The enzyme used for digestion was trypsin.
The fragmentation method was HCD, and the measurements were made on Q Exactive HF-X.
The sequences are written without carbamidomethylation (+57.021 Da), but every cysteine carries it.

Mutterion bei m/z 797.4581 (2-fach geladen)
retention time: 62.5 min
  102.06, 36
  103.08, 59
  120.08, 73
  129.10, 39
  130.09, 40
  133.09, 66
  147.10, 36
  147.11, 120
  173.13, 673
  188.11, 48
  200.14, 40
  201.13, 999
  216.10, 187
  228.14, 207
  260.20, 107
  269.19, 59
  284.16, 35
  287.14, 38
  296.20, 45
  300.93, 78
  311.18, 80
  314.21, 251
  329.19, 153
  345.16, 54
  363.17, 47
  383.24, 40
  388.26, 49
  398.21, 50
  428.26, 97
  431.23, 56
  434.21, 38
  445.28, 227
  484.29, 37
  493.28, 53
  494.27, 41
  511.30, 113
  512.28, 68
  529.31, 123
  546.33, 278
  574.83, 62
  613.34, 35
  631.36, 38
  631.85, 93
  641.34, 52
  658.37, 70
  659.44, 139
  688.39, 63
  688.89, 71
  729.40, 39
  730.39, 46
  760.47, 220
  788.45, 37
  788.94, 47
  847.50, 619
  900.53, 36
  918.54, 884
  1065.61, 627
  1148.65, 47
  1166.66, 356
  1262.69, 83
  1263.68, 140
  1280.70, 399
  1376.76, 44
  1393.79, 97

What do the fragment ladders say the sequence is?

The precursor at m/z 797.4581 with charge 2+ has a neutral mass of 1592.902 Da.

y ions in order from the C-terminus, measured from water plus a proton (19.018):
y1 147.11: +128.09 = K
y2 260.20: +113.09 = L/I
y3 388.26: +128.06 = Q
y4 445.28: +57.02 = G
y5 546.33: +101.05 = T
y7 760.47: +214.14 = a gap, perhaps L/I + T
y8 847.50: +87.03 = S
y9 918.54: +71.04 = A
y10 1065.61: +147.07 = F
y11 1166.66: +101.05 = T
y12 1280.70: +114.04 = N
y13 1393.79: +113.09 = L/I
Final y -> MH+: 200.12 = a gap, perhaps L/I + S, or T + V

The b series goes from the N-terminus, and its starting value is a proton (1.007):
b2 201.13: +200.12 = a gap, perhaps L/I + S, or T + V
b3 314.21: +113.08 = L/I
b4 428.26: +114.05 = N
b5 529.31: +101.05 = T

These steps get as far as <gap 200.12>LNTFAS<gap 214.14>TGQLK, leaving the gaps open. Read L as L or I.

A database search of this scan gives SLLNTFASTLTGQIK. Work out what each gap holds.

200.12 = SL (calculated 200.116)
214.14 = TL (calculated 214.132)
The whole peptide comes to 1592.877 Da, against 1592.902 measured.

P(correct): 99%
Labelled peaks: 120.08 imm F, 129.10 y1-H2O, 130.09 y1-NH3, 147.11 y1, 173.13 a2, 188.11 internal-NT-CO, 200.14 internal-LN-CO, 201.13 b2, 216.10 internal-NT, 228.14 internal-LN, 260.20 y2, 287.14 internal-TGQ, 296.20 b3-H2O, 311.18 internal-LNT-H2O, 314.21 b3, 329.19 internal-LNT, 345.16 internal-NTF-H2O, 363.17 internal-NTF, 388.26 y3, 428.26 b4, 434.21 internal-NTFA, 445.28 y4, 511.30 b5-H2O, 512.28 b5-NH3, 529.31 b5, 546.33 y5, 574.83 y11-H2O 2+, 631.85 y12-H2O 2+, 658.37 b6-H2O, 688.39 y13-H2O 2+, 688.89 y13-NH3 2+, 729.40 b7-H2O, 730.39 b7-NH3, 760.47 y7, 788.45 precursor-H2O 2+, 788.94 precursor-NH3 2+, 847.50 y8, 900.53 y9-H2O, 918.54 y9, 1065.61 y10, 1148.65 y11-H2O, 1166.66 y11, 1262.69 y12-H2O, 1263.68 y12-NH3, 1280.70 y12, 1376.76 y13-NH3, 1393.79 y13